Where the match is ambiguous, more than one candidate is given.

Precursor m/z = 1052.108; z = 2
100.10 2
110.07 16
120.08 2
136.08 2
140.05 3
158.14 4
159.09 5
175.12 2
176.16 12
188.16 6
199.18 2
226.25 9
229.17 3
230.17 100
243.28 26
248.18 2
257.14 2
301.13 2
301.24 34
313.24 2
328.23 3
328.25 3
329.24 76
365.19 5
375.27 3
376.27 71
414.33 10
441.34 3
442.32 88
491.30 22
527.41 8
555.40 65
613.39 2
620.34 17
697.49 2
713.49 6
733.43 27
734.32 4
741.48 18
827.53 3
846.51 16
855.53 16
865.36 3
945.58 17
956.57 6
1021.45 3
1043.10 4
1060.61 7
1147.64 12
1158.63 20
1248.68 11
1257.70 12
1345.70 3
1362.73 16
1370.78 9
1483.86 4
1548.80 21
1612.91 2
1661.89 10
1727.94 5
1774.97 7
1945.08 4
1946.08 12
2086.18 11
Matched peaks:
ion	m/z
y1 +K(tmt)	376.27
y2 +D	491.30
y3 +E	620.34
y4 +L	733.43
y5 +I	846.51
y6 +V	945.58
y7 +D	1060.61
y8 +S	1147.64
y9 +T	1248.68
y10 +N	1362.73
y11 +W	1548.80
y12 +I	1661.89
y13 +I	1774.97
b1 +(tmt)-V	329.24
b2 +I	442.32
b3 +I	555.40
b4 +W	741.48
b5 +N	855.53
b6 +T	956.57
b8 +SD	1158.63
b9 +V	1257.70
b10 +I	1370.78
b11 +L	1483.86
b12 +E	1612.91
b13 +D	1727.94
y10-NH3	1345.70
a1	301.24
a2	414.33
a3	527.41
a4	713.49
a5	827.53
p-H2O^2	1043.10
int. WN	301.13
immonium W	159.09
tag ion	230.17
Assignment: (tmt)-VIIWNTSDVILEDK(tmt)
Match probability: 99%
Other possibilities: none close
Modified residues: a TMT 6/10/11-plex tag on the N-terminus and a TMT 6/10/11-plex tag on K14; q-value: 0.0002; Organism: Nematostella vectensis; Order not shown by the fragments: none

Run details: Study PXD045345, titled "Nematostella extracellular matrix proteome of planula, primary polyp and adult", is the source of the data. Sample organism: Nematostella vectensis. Conditions of this sample: material: decellularized mesoglea (extracellular matrix). The protease here was trypsin. Instrument of acquisition: Q Exactive.